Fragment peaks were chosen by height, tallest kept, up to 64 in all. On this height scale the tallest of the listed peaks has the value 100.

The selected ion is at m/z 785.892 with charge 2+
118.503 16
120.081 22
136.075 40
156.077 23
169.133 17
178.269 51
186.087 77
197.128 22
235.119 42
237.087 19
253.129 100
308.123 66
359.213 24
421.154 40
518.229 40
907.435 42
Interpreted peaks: 120.081 Imm-F, 156.077 y1, 186.087 b2, 235.119 y2-H2O, 253.129 y2
Sequences that fit:
* ANLTSDDIDLFIPH, uncertain
Precursor neutral mass: 1569.769 Da

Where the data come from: Biological source: Staphylococcus aureus. Protein cleavage by trypsin. The measurements were made on Orbitrap Fusion Lumos.